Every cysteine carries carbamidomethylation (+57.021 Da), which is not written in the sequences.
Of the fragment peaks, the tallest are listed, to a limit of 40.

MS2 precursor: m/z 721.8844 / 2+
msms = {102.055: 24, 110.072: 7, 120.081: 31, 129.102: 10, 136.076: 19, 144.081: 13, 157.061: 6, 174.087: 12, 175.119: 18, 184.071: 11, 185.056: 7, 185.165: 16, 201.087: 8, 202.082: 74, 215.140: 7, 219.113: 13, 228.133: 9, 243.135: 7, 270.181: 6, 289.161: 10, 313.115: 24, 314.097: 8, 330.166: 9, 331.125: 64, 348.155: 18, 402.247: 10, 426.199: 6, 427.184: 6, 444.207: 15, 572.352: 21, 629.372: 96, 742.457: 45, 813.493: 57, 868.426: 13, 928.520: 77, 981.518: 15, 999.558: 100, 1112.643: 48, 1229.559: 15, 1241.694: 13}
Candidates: {"NSELADALGGLLNR": 0.99}
Mods: none | Elemental formula: C60H103N19O22 | Calculated monoisotopic mass: 1441.7525 Da | Precursor error: +1.2 ppm | Matched intensity: 80% | Bond coverage: 11 of 13 | Protein: Methionine--tRNA ligase, mitochondrial (MARS2, Q96GW9) | Position in protein: 396-409 | Species: Homo sapiens | Observed mass: 1441.754 Da | Order not shown by the fragments: N1-S2, G10-L11
Assignments:
- 102.055: imm E
- 174.087: a2
- 175.119: y1
- 184.071: b2-H2O
- 185.056: b2-NH3
- 202.082: b2
- 215.140: int. EL-CO
- 228.133: int. LN
- 243.135: int. EL
- 289.161: y2
- 313.115: b3-H2O
- 314.097: b3-NH3
- 330.166: int. SEL
- 331.125: b3
- 402.247: y3
- 426.199: b4-H2O
- 427.184: b4-NH3
- 444.207: b4
- 572.352: y5
- 629.372: y6
- 742.457: y7
- 813.493: y8
- 928.520: y9
- 999.558: y10
- 1112.643: y11
- 1241.694: y12

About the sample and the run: This one is from Homo sapiens. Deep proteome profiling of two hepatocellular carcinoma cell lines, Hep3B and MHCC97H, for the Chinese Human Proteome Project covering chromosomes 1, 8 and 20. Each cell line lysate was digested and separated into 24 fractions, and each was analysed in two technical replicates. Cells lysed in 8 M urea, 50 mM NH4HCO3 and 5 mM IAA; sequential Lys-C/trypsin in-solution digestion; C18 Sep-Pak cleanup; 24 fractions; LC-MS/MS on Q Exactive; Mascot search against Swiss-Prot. The sample: run type: fraction series; strain: Hep3B; material: cells; health: hepatocellular carcinoma; method: Q Exactive, data-dependent LC-MS/MS; fraction: fraction 13. Tandem mass spectra were obtained by HCD.